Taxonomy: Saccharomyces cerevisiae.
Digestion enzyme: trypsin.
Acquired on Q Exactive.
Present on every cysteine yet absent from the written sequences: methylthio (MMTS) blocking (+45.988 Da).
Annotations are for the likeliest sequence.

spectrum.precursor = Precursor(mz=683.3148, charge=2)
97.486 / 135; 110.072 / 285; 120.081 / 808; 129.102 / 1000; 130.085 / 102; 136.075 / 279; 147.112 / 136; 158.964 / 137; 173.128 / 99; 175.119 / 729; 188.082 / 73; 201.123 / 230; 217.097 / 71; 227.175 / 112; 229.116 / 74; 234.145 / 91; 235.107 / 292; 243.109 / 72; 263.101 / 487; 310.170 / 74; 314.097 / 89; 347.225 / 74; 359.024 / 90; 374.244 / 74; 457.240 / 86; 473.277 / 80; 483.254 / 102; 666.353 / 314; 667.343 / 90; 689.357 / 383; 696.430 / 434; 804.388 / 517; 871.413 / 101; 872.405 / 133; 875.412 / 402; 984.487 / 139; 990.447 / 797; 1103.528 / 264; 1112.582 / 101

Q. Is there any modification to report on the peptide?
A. Negative.

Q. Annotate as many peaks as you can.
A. y1 (175.119), y4 (473.277), y6 (689.357), y7 (804.388), y8 (875.412), y9 (990.447), y10 (1103.528), b2 (263.101), a2 (235.107), DI-28 internal (201.123), DI internal (229.116), imm. F (120.081)

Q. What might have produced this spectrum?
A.
1) FDIDADSEANLR	99%

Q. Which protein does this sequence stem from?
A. Uncharacterized membrane protein TOS7 (TOS7, Q08157), residues 218 to 229.